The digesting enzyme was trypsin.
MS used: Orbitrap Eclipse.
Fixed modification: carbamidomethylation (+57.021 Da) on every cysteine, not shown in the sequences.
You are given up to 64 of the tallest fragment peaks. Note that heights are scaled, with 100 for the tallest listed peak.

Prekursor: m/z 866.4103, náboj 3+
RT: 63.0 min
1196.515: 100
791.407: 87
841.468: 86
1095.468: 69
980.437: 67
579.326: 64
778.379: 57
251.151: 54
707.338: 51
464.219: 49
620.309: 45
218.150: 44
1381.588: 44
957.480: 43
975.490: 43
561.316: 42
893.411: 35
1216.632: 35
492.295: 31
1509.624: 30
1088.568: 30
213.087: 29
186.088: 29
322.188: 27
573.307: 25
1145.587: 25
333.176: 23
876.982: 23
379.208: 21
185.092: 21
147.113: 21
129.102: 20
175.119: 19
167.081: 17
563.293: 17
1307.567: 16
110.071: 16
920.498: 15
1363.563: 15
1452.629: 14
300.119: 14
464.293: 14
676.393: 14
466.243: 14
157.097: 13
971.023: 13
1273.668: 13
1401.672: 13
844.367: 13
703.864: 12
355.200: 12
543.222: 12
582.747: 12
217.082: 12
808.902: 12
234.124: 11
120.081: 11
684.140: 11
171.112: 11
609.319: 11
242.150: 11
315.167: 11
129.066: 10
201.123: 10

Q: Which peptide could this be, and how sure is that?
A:
#1 LHAGLSPDPSLGAGQTDSDASGVMDAK (99%)

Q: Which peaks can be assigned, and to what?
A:
mz,ion
110.07,H immonium
129.07,int(AG)
129.10,y1-H2O
147.11,y1
157.10,int(GV)
167.08,int(SP-H2O)
171.11,int(GL)
185.09,int(SP)
186.09,int(GQ)
201.12,y2-NH3
213.09,int(PD)
217.08,int(TD)
218.15,y2
242.15,int(AGL)
251.15,b2
300.12,int(SPD)
315.17,y3-H2O
322.19,b3
333.18,y3
355.20,int(GLSP)
379.21,b4
464.22,y4
492.30,b5
561.32,b6-H2O
563.29,y5
573.31,b12^2
579.33,b6
620.31,y6
707.34,y7
778.38,y8
791.41,b8
893.41,y9
957.48,b10-H2O
975.49,b10
980.44,y10
1088.57,b11
1095.47,y11
1145.59,b12
1196.52,y12
1216.63,b13
1273.67,b14
1363.56,y14-H2O
1381.59,y14
1452.63,y15

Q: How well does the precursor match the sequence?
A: The calculated m/z is 866.4098, so the error is +0.6 ppm.

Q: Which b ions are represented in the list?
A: b2, b3, b4, b5, b6, b8, b10, b11, b12, b13 and b14.

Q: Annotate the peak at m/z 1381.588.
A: For m/z 1381.588, the assignment is y14: the last 14 residues (GQTDSDASGVMDAK), charge 1+.